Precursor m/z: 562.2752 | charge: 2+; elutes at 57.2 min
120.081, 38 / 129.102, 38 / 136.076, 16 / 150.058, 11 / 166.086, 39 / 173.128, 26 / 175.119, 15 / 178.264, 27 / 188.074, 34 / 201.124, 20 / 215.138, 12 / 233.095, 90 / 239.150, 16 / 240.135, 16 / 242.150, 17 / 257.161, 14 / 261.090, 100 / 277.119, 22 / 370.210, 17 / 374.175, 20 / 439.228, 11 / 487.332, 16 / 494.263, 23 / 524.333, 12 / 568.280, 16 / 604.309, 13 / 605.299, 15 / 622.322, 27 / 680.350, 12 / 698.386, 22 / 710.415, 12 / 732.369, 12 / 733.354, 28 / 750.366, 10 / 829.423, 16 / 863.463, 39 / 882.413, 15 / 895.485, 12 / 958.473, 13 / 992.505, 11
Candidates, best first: {"MELQQKAEF": 0.99}
PTMs: none
Chemical formula: C49H78N12O16S
Mass error: -1.9 ppm
Intensity explained: 60%
Backbone bonds with an ion: 7 of 8
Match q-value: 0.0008
From protein: Centromere protein F (CENPF, P49454)
Location: 701-709
Organism: Homo sapiens
Measured neutral mass: 1122.536 Da
Order not fixed by the main ion series: K6-A7
Fragment matches: [(120.081, "immonium F"), (166.086, "y1"), (233.095, "a2"), (242.150, "int. LQ"), (257.161, "int. QK"), (261.090, "b2"), (277.119, "y2-H2O"), (370.210, "int. LQQ"), (374.175, "b3"), (494.263, "y4"), (604.309, "y5-H2O"), (605.299, "y5-NH3"), (622.322, "y5"), (732.369, "y6-H2O"), (733.354, "y6-NH3"), (829.423, "b7"), (863.463, "y7"), (958.473, "b8"), (992.505, "y8")]

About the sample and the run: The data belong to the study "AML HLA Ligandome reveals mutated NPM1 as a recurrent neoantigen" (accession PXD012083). The specimen is from Homo sapiens. Sample conditions: clinical group: acute myeloid leukemia; extract: HLA-bound peptides (immunoprecipitation). These peptides were analyzed without prior protease digestion. The fragments were produced by HCD.